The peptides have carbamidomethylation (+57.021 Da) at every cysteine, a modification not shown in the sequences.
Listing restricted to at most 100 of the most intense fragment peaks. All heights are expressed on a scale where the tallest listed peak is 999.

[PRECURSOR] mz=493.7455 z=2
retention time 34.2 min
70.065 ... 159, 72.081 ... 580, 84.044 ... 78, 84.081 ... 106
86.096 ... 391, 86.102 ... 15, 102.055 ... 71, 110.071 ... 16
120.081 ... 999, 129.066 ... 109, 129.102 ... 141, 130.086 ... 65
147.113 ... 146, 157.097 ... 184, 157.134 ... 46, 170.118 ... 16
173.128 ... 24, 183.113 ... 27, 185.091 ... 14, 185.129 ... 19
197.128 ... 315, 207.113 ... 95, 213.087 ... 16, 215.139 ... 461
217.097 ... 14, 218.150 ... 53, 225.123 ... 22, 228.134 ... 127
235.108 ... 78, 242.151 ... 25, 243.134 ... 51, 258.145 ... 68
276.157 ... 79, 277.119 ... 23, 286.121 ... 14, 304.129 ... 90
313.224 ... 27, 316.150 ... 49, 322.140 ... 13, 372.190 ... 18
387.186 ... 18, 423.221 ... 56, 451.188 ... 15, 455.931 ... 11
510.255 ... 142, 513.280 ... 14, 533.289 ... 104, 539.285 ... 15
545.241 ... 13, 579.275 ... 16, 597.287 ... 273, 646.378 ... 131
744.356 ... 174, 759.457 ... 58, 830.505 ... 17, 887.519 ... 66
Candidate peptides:
  EIFSSFEK (near certain, 99%)
PTMs: none | Elemental formula: C46H67N9O15 | Explained intensity: 61% | Cleavages seen: 6 of 7 | Order not fixed by the main ion series: E1-I2
Annotated peaks:
84.044 → imm(E-H2O)
84.081 → imm(K-NH3)
86.096 → imm(L/I)
102.055 → a1
120.081 → imm(F)
129.102 → y1-H2O
130.086 → y1-NH3
147.113 → y1
207.113 → internal FS-CO
215.139 → a2
217.097 → internal FS-H2O
225.123 → b2-H2O
235.108 → internal FS
243.134 → b2
258.145 → y2-H2O
276.157 → y2
277.119 → internal FE
304.129 → internal FSS-H2O
322.140 → internal FSS
372.190 → b3-H2O
423.221 → y3
510.255 → y4
579.275 → y5-H2O
597.287 → y5
744.356 → y6
Another precursor seems to contribute: VGALLSDIAK (2+, m/z 493.80): b2 157.097, y2 218.150, b3 228.134, y5 533.289, y6 646.378, y7 759.457, y9 887.519

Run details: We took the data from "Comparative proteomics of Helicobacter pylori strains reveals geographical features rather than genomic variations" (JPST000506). Protease for the digest: trypsin.